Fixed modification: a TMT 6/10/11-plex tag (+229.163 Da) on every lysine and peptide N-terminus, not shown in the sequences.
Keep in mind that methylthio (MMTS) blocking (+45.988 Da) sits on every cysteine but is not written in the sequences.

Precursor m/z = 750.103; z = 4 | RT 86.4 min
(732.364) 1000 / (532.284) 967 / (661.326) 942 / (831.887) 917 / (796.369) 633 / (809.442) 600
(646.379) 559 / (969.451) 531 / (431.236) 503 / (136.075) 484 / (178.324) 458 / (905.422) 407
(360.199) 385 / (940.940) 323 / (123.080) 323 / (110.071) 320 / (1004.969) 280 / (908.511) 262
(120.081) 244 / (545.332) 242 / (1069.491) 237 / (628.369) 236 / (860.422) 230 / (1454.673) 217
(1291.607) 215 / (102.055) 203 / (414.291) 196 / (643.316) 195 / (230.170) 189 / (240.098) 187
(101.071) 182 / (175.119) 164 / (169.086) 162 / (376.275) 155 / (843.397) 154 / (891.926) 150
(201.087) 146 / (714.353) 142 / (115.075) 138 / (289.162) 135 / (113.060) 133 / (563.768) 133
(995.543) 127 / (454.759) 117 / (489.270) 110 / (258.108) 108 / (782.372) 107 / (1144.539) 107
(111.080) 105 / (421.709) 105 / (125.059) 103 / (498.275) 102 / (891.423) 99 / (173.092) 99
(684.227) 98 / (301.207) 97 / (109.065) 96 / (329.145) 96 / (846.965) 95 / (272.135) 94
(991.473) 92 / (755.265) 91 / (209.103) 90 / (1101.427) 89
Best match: AIMTYVSCFYHAFAGAEQAETAANR (0.99)
Formula: C129[13C]4H198N33[15N]O39S3 | Monoisotopic mass: 2996.3822 Da | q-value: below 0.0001 | Precursor neutral mass: 2996.383 Da | Order taken from the database: none
Identified fragments:
- y7, 732.364
- y5, 532.284
- y6, 661.326
- b12++, 831.887
- b11++, 796.369
- b5, 809.442
- b4, 646.379
- b15++, 969.451
- y4, 431.236
- immonium Y, 136.075
- b13++, 905.422
- y3, 360.199
- b14++, 940.940
- immonium H, 110.071
- b16++, 1004.969
- b6, 908.511
- immonium F, 120.081
- b3, 545.332
- b17++, 1069.491
- b4-H2O, 628.369
- y8, 860.422
- b10, 1454.673
- b9, 1291.607
- immonium E, 102.055
- b2, 414.291
- y6-H2O, 643.316
- tag ion, 230.170
- int. EQ-H2O, 240.098
- immonium Q, 101.071
- y1, 175.119
- y8-NH3, 843.397
- int. AE, 201.087
- y7-H2O, 714.353
- y2, 289.162
- b7, 995.543
- int. EQ, 258.108
- b8, 1144.539
- y8-H2O++, 421.709
- int. TA, 173.092
- b1, 301.207
- int. AEQ, 329.145
- y2-NH3, 272.135
- int. HA, 209.103

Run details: This sample is of Mus musculus origin. Sample details: strain: C57BL/6J; material: quadriceps muscle; extract: TiO2 phosphopeptide enrichment (acetyl-lysine flow-through); sex: male; mixed groups: young, aged, aged + Corylin, pooled reference. Proteins were subjected to digestion with trypsin. Data acquired on Orbitrap Fusion Lumos.